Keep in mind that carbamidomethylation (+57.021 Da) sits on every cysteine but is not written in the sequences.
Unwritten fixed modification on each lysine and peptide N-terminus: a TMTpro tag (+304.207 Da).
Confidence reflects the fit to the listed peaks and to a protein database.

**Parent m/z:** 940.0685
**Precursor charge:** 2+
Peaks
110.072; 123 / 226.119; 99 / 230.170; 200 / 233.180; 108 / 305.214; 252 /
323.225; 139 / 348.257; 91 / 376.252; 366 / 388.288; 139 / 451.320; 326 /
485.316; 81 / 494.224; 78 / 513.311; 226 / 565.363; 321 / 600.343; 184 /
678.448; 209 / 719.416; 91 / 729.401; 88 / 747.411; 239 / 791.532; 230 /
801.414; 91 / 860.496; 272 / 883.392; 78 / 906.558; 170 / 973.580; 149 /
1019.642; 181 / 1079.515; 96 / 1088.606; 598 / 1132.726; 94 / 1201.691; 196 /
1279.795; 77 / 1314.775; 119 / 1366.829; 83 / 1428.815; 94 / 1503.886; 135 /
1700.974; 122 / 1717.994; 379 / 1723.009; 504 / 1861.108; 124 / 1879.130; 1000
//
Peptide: AHSFILDIINK (99%)
Molecular formula: C75[13C]14H145N17[15N]4O22 | Monoisotopic mass: 1878.1224 Da | Error: +0.0 ppm | Matched intensity: 74% | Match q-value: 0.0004 | Protein match: Apolipoprotein B-100 (APOB, A0A9F3QUS3) | Protein's organism: Python bivittatus | Residues the ladder does not order: none
Peak labels:
ion	m/z
parent	1879.130
b7	1088.606
b1	376.252
y1	451.320
y2	565.363
b5	860.496
cleaved tag	305.214
b4	747.411
y4	791.532
b2	513.311
y3	678.448
b8	1201.691
b3	600.343
y6	1019.642
y5	906.558
b6	973.580
y10	1503.886
H immonium	110.072
b9	1314.775
b10	1428.815
y7	1132.726
a1	348.257
a4	719.416
b4-H2O	729.401
y9	1366.829
a2	485.316
y8	1279.795

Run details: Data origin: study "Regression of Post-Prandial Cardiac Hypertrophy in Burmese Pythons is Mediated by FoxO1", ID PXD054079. Species of origin: Python bivittatus. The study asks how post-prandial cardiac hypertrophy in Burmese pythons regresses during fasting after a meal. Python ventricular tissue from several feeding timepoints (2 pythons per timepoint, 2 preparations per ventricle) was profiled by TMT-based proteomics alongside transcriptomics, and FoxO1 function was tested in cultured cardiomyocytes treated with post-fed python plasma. The sample: material: heart ventricle tissue; mixed: pooled feeding timepoints (TMT multiplex). Cleavage enzyme: trypsin. These spectra were measured on Q Exactive HF-X. Note that fragments of known charge are reported as if singly charged.